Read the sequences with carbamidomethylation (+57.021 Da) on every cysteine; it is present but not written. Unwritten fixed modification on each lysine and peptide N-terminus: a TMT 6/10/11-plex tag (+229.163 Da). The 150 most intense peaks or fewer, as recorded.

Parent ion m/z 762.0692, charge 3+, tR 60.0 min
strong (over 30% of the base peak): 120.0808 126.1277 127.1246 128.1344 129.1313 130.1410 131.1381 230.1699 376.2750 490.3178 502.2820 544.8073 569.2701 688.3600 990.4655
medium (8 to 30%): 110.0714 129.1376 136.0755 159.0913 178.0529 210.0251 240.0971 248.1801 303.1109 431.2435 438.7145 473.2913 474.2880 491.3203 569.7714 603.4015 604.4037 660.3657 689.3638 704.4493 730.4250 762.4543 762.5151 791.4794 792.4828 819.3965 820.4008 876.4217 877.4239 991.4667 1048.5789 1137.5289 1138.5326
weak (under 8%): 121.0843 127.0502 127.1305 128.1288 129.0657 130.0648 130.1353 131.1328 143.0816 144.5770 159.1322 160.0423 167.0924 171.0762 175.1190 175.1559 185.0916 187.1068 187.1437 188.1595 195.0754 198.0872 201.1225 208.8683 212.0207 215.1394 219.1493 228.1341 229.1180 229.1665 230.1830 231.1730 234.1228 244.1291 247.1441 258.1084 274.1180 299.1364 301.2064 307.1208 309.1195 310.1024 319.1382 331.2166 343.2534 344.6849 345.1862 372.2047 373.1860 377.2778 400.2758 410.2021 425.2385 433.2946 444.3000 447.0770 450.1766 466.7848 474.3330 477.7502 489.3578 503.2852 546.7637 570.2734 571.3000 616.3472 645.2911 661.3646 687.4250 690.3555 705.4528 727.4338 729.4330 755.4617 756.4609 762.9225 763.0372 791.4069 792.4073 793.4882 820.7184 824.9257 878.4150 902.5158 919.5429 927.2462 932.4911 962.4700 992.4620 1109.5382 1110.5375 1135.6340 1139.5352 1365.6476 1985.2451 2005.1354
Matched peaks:
F immonium 120.0808
F immonium M+1 121.0843
reporter 126.1277
reporter 127.1246
reporter 127.1305
reporter 128.1288
reporter 128.1344
GA internal 129.0657
reporter 129.1313
reporter 129.1376
reporter 130.1353
reporter 130.1410
reporter 131.1328
reporter 131.1381
W immonium 159.0913
TL-CO internal 187.1437
VE-CO internal 201.1225
TL internal 215.1394
FV-CO internal 219.1493
LN internal 228.1341
VE internal 229.1180
intact tag 230.1699
intact tag M+1 231.1730
EQ-H2O internal 240.0971
FV internal 247.1441
EQ internal 258.1084
MGN internal 303.1109
GNF internal 319.1382
y1 376.2750
y1 M+1 377.2778
b3 431.2435
MGNF internal 450.1766
y2-NH3 473.2913
a4 474.2880
y2 490.3178
y2 M+1 491.3203
b4 502.2820
b4 M+1 503.2852
y3 603.4015
y3 M+1 604.4037
a5 660.3657
a5 M+1 661.3646
y4-NH3 687.4250
b5 688.3600
b5 M+1 689.3638
y4 704.4493
y4 M+1 705.4528
a6 791.4069
y5 791.4794
a6 M+1 792.4073
y5 M+1 792.4828
y5 M+2 793.4882
b6 819.3965
b6 M+1 820.4008
b7 876.4217
b7 M+1 877.4239
y6-NH3 902.5158
y6 919.5429
a8 962.4700
b8 990.4655
b8 M+1 991.4667
b8 M+2 992.4620
y7 1048.5789
a9 1109.5382
a9 M+1 1110.5375
b9 1137.5289
b9 M+1 1138.5326
b9 M+2 1139.5352
b11 1365.6476
Peptide call: SGGAWMGNFVEQSTLNK
Assignment confidence: 90%
PTMs: only the fixed ones | Share of listed intensity explained: 71% | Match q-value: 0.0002 | Precursor neutral mass: 2283.186 Da

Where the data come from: The digest was prepared with trypsin.